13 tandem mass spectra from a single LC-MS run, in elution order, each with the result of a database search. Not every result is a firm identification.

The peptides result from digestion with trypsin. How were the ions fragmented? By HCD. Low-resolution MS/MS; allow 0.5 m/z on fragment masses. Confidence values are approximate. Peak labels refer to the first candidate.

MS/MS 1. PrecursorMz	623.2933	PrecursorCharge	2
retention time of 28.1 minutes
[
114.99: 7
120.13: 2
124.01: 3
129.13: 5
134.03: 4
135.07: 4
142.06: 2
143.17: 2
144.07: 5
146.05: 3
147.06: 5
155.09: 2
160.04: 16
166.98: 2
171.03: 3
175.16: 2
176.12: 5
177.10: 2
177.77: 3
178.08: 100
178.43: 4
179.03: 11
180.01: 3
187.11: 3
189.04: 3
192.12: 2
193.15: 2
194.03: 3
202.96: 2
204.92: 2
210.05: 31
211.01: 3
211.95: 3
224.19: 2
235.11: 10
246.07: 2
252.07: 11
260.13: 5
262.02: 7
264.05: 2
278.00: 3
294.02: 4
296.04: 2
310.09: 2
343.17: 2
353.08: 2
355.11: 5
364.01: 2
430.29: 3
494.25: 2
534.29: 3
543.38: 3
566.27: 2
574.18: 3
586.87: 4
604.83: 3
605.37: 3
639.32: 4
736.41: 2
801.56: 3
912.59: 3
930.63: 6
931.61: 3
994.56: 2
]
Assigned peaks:
- 129.13: y1-H2O
- 147.06: y1
- 235.11: b2-NH3
- 252.07: b2
- 260.13: y2
- 353.08: a3
- 364.01: b3-NH3
- 494.25: y4
- 639.32: b5
- 994.56: y8
Top candidate: NHEEEISM(ox)LK
Estimated confidence: 90%
Molecular formula: C51H84N14O20S
Residues whose order the peaks leave open: N1-H2, S7-M8

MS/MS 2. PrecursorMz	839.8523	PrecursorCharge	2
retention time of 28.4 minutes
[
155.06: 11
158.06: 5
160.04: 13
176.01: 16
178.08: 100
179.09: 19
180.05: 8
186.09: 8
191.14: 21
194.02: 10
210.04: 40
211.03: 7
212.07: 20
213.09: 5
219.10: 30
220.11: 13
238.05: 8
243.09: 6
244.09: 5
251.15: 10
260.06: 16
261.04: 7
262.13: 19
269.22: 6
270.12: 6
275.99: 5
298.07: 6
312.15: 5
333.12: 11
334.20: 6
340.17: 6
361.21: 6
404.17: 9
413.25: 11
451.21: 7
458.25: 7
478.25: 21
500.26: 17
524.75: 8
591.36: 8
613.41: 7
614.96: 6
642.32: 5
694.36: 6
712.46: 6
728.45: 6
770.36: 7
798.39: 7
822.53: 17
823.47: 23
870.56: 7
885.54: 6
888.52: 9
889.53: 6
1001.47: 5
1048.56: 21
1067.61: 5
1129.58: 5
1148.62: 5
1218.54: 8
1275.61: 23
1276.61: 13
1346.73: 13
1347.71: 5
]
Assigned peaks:
- 191.14: a2
- 219.10: b2
- 262.13: y2
- 333.12: b3
- 404.17: b4
- 478.25: y4
- 524.75: y8 2+
- 591.36: y5
- 613.41: b7-H2O
- 728.45: y6
- 870.56: y7-H2O
- 888.52: y7
- 889.53: y7 13C
- 1048.56: y8
- 1129.58: y9-H2O
- 1218.54: y10
- 1275.61: y11
- 1276.61: y11 13C
- 1346.73: y12
- 1347.71: y12 13C
Top candidate: M(ox)ANAGAVC(cam)C(cam)HLSEDK
Estimated confidence: 99%
Molecular formula: C65H107N21O25S3
Residues whose order the peaks leave open: M1-A2, A6-V7, S12-E13, D14-K15

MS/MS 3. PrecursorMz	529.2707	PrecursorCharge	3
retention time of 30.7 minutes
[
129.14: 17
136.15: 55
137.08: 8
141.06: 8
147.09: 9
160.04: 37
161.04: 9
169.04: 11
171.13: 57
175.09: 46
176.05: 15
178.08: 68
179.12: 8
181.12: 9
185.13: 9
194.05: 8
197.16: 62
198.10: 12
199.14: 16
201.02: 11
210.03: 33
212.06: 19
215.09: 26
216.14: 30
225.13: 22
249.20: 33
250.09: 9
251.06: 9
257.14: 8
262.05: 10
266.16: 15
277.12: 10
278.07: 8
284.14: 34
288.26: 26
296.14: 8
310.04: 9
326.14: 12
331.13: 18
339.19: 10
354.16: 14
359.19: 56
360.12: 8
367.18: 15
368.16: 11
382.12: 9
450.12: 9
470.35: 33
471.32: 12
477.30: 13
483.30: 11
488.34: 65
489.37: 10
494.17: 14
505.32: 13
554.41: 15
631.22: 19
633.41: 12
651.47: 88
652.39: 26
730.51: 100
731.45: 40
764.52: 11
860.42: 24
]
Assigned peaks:
- 129.14: y1-H2O
- 136.15: imm(Y)
- 147.09: y1
- 249.20: a2
- 266.16: y2-H2O
- 277.12: b2
- 284.14: y2
- 483.30: y4
- 554.41: y5
- 633.41: y6-H2O
- 651.47: y6
- 652.39: y6 13C
- 764.52: y7
Top candidate: LYSQDSQLPAAQHK
Estimated confidence: 99%
Molecular formula: C69H108N20O23
Residues whose order the peaks leave open: L1-Y2, S3-Q7, A11-Q12

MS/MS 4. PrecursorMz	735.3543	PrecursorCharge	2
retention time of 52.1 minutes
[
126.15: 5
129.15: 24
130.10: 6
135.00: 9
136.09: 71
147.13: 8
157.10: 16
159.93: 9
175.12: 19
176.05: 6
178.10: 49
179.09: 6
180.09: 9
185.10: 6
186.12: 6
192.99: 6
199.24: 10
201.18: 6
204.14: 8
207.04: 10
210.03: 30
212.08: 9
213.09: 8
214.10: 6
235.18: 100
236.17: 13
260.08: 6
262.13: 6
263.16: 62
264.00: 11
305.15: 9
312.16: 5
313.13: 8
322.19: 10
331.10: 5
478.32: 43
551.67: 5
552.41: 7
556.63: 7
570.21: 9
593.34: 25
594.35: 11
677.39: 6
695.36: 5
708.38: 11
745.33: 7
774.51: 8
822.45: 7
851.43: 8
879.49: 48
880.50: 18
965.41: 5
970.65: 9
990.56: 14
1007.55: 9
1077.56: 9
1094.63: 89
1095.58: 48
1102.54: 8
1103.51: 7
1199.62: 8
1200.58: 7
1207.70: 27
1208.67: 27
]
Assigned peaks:
- 157.10: y1-H2O
- 175.12: y1
- 235.18: a2
- 263.16: b2
- 305.15: y2-NH3
- 322.19: y2
- 478.32: y4
- 593.34: y5
- 594.35: y5 13C
- 708.38: y6
- 745.33: b7-NH3
- 822.45: y7
- 879.49: y8
- 880.50: y8 13C
- 990.56: y9-NH3
- 1007.55: y9
- 1077.56: y10-NH3
- 1094.63: y10
- 1095.58: y10 13C
- 1207.70: y11
Top candidate: YVISQGNDDGVFR
Estimated confidence: 99%
Molecular formula: C64H96N18O22
Residues whose order the peaks leave open: Y1-V2, G10-V11

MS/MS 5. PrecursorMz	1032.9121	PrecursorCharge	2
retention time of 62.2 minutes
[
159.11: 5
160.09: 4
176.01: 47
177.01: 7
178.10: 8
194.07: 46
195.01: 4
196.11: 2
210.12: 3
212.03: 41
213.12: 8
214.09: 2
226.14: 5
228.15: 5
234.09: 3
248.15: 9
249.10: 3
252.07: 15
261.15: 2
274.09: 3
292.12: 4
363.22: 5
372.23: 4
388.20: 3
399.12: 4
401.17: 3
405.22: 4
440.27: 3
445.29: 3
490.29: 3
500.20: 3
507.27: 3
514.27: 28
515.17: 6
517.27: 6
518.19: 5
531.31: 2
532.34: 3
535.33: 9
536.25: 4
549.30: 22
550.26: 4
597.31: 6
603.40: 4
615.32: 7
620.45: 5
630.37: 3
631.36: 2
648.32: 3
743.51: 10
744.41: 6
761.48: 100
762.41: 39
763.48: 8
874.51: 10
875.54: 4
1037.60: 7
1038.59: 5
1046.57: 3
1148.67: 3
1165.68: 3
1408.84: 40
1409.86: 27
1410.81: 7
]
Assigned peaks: no ion series assigned
Top candidate: unidentified

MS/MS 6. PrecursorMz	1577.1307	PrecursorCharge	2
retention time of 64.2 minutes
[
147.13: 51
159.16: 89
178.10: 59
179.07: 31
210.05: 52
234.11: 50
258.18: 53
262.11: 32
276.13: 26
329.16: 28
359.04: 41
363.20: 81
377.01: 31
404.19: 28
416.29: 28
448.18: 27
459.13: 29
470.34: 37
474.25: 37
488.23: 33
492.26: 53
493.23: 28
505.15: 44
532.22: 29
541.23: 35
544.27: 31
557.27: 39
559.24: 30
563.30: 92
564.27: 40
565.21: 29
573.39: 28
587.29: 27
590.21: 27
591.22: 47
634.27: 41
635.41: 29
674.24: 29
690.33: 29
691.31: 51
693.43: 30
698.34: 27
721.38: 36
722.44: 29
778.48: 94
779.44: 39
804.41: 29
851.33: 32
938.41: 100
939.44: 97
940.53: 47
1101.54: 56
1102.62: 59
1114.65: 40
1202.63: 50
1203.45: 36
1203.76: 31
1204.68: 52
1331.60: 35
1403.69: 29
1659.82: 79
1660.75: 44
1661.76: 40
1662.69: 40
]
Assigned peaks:
- 147.13: y1
- 159.16: imm(W)
- 234.11: a2
- 262.11: b2
- 276.13: y2
- 363.20: y3
- 448.18: b4
- 488.23: b5-NH3
- 492.26: y4
- 505.15: b5
- 563.30: y5
- 564.27: y5 13C
- 634.27: y6
- 674.24: b6-NH3
- 691.31: b6
- 721.38: y7
- 778.48: y8
- 779.44: y8 13C
- 851.33: b7
- 938.41: y9 or b8
- 1101.54: y10
- 1202.63: y11
- 1203.45: y11 13C
- 1331.60: y12
- 1659.82: y15
- 1660.75: y15 13C
Top candidate: NFDAGWC(cam)SIGASNNPC(cam)AETYC(cam)GSAAESEK
Estimated confidence: 99%
Molecular formula: C129H189N37O50S3
Residues whose order the peaks leave open: N1-F2, D3-A4, S8-N14, P15-A17, Y20-C21

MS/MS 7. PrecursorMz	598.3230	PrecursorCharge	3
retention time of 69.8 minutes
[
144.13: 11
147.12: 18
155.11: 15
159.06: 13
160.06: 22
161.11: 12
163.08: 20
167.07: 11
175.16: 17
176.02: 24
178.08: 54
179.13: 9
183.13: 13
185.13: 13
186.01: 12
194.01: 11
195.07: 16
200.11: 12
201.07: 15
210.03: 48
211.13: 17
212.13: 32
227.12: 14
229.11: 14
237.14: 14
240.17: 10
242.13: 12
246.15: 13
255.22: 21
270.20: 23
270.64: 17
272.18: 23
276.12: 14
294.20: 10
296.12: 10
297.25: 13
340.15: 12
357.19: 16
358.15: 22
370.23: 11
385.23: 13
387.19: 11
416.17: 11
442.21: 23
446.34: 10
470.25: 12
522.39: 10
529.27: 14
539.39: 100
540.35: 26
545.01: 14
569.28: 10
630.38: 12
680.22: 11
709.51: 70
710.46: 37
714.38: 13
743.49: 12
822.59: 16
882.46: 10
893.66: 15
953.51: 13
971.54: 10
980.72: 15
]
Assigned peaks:
- 175.16: y1
- 229.11: b2
- 255.22: y2-NH3
- 270.20: y5 2+
- 272.18: y2
- 385.23: y3
- 522.39: y5-NH3
- 529.27: b5
- 539.39: y5
- 569.28: b6-NH3
- 709.51: y7
- 710.46: y7 13C
- 714.38: b7
- 822.59: y8
- 882.46: b9-H2O
- 893.66: y9
- 953.51: b10-H2O
- 971.54: b10
- 980.72: y10
Top candidate: IDDGQGQVSAILGPGLPR
Estimated confidence: 99%
Molecular formula: C77H129N23O26
Residues whose order the peaks leave open: I1-D2, D3-Q5, G6-Q7, L12-G13, P14-G15

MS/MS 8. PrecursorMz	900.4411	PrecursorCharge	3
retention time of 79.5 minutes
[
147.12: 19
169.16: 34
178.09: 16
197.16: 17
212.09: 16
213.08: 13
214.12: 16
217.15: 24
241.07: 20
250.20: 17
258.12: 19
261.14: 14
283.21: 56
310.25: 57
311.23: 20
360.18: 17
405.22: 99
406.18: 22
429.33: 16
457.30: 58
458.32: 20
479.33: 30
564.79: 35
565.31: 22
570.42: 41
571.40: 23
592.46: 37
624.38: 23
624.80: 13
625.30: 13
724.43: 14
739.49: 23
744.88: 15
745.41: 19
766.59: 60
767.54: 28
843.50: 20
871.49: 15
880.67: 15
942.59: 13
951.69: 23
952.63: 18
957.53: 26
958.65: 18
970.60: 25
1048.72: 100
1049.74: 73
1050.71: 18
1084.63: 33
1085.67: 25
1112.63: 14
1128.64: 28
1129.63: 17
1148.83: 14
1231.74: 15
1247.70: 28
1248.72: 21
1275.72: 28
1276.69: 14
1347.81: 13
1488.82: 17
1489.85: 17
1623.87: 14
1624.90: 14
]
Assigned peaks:
- 147.12: y1
- 258.12: b2
- 310.25: y2
- 405.22: b3
- 406.18: b3 13C
- 457.30: y3
- 458.32: y3 13C
- 479.33: b8 2+
- 564.79: b10 2+
- 570.42: y4
- 744.88: b13 2+
- 766.59: y6
- 767.54: y6 13C
- 880.67: y7
- 951.69: y8
- 957.53: b8
- 958.65: b8 13C
- 1048.72: y9
- 1049.74: y9 13C
- 1128.64: b10
- 1129.63: b10 13C
- 1275.72: b11
- 1276.69: b11 13C
- 1488.82: b13
- 1489.85: b13 13C
Top candidate: C(cam)PFPSRPDNGFVNYPANPVLFYK
Estimated confidence: 99%
Molecular formula: C127H179N31O33S
Residues whose order the peaks leave open: C1-P2, P4-D8, N9-G10, V12-N13, P18-V19

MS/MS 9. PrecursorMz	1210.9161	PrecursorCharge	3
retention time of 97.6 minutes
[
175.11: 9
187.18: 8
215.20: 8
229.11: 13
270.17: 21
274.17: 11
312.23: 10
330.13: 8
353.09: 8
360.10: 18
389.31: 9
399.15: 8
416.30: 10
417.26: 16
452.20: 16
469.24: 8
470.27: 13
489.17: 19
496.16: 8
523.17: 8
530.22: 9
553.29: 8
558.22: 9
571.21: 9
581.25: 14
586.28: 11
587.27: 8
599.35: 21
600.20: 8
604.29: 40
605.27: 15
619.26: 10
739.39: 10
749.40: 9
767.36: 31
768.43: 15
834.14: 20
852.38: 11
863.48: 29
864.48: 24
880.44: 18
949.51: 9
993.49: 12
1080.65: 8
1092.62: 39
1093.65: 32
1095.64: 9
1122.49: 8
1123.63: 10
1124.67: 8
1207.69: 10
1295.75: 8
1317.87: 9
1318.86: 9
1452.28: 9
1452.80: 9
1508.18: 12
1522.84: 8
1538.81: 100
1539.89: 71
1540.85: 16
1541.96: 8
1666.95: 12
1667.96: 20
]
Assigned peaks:
- 175.11: y1
- 270.17: b3-H2O or y2-H2O
- 389.31: a4
- 416.30: y3
- 417.26: b4
- 599.35: b6-H2O
- 600.20: b6-H2O 13C
- 604.29: y12 2+
- 834.14: y16 2+
- 863.48: y8
- 1092.62: y11
- 1093.65: y11 13C
- 1095.64: b19 2+
- 1508.18: y27 2+
- 1538.81: y15
- 1539.89: y15 13C
- 1666.95: y16
Top candidate: TSVELSLPFDEDYIIEIKPFSDGGDGSSSEQIR
Estimated confidence: 90%
Molecular formula: C159H244N38O59
Residues whose order the peaks leave open: T1-E4, L5-S6, L7-I17, F20-S21, G23-D25, G26-E30, Q31-I32

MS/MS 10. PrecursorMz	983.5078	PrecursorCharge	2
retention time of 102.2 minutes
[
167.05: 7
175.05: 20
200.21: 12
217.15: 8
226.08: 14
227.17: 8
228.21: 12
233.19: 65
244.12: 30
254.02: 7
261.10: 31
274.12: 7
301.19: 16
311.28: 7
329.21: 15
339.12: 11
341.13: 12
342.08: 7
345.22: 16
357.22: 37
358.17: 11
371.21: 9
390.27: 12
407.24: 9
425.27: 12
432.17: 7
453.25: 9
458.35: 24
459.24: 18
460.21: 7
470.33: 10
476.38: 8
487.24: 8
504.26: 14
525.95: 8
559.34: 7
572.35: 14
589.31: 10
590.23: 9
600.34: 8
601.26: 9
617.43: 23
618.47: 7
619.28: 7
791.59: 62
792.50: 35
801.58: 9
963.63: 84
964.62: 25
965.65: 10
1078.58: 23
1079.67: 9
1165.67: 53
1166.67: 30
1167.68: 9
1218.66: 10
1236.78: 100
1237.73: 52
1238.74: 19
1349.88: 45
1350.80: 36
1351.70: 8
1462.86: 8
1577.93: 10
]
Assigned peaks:
- 233.19: a2
- 261.10: b2
- 345.22: y3
- 390.27: b3
- 458.35: y4
- 476.38: a4
- 487.24: b4-NH3
- 504.26: b4
- 600.34: b5-NH3
- 617.43: b5
- 618.47: b5 13C
- 791.59: y6
- 792.50: y6 13C
- 801.58: b7
- 963.63: y8
- 964.62: y8 13C
- 1078.58: y9
- 1079.67: y9 13C
- 1165.67: y10
- 1166.67: y10 13C
- 1218.66: y11-H2O
- 1236.78: y11
- 1237.73: y11 13C
- 1349.88: y12
- 1350.80: y12 13C
- 1462.86: y13
Top candidate: FIENLLASDGDFWIGLR
Estimated confidence: 99%
Molecular formula: C92H136N22O26
Residues whose order the peaks leave open: F1-I2, G10-D11, F12-W13, G15-R17

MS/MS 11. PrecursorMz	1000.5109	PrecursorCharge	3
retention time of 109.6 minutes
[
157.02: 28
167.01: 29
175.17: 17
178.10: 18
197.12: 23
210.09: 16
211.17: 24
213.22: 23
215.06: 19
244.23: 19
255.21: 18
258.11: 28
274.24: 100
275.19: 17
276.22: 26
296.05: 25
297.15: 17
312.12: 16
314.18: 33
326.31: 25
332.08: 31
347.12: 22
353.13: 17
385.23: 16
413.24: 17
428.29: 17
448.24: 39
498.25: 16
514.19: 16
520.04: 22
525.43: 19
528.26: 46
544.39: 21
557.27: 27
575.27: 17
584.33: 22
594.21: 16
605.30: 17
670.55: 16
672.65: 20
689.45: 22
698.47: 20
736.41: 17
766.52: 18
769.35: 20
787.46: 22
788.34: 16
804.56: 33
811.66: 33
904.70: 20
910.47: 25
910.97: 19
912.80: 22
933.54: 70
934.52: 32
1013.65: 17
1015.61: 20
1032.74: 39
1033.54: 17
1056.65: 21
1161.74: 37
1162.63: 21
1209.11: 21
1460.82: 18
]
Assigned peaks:
- 244.23: b3
- 276.22: y2
- 347.12: y3
- 448.24: y4
- 544.39: y5-NH3
- 557.27: b6-H2O
- 575.27: b6
- 689.45: y6
- 787.46: b8
- 804.56: y7
- 933.54: y8
- 934.52: y8 13C
- 1013.65: b10
- 1015.61: y9-NH3
- 1032.74: y9
- 1033.54: y9 13C
- 1161.74: y10
- 1162.63: y10 13C
Top candidate: GGELSMLVLLPSEVDGLQEVEDQLTAEK
Estimated confidence: 90%
Molecular formula: C129H215N31O48S
Residues whose order the peaks leave open: G1-E3, L4-M6, L7-V8, P11-Q18, Q23-L24, E27-K28

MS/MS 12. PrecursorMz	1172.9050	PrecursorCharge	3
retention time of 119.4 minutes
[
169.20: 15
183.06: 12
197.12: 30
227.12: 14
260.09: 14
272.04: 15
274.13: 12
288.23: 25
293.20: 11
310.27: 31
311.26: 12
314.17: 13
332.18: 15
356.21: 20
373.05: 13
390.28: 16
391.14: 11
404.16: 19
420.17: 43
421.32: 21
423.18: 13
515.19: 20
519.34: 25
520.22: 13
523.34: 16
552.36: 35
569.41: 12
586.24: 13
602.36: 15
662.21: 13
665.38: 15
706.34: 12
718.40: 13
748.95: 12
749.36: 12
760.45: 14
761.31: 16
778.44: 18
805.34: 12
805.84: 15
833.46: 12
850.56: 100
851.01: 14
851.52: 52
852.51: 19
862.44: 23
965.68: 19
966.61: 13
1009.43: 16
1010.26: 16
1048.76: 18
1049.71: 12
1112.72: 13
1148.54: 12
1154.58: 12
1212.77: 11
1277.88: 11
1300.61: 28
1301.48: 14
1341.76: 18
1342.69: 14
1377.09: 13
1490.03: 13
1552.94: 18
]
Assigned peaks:
- 260.09: y2
- 404.16: b3
- 420.17: y3
- 515.19: b4-NH3
- 519.34: y4
- 760.45: b6-H2O
- 761.31: b6-NH3
- 778.44: b6
- 833.46: y14 2+ or y7-NH3
- 850.56: y7
- 965.68: y8
- 966.61: y8 13C
- 1112.72: y9
- 1154.58: b9-NH3
- 1300.61: b10
- 1301.48: b10 13C
- 1552.94: y13
Top candidate: QC(cam)DQFVTEYEPVLIEILVEVM(ox)DPSFVC(cam)LK
Estimated confidence: 90%
Molecular formula: C158H246N34O50S3
Residues whose order the peaks leave open: Q1-D3, Q4-V6, T7-E10, P11-I16, L17-V20, P23-F25, L28-K29

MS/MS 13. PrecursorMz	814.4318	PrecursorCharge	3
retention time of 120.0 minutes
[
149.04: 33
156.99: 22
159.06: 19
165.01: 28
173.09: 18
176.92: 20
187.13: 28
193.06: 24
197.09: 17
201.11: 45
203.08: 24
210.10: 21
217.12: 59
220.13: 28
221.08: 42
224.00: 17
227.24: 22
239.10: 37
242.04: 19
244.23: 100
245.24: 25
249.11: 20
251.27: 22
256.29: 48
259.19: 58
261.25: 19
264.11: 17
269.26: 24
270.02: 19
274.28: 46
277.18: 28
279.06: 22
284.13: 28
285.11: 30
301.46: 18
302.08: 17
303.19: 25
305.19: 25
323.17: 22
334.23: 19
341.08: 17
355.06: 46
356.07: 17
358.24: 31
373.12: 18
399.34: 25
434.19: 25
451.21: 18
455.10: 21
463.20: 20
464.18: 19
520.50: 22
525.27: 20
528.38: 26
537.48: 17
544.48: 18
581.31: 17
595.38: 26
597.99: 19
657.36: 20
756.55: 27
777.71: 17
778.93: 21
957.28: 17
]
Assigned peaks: no ion series assigned
Top candidate: no peptide assigned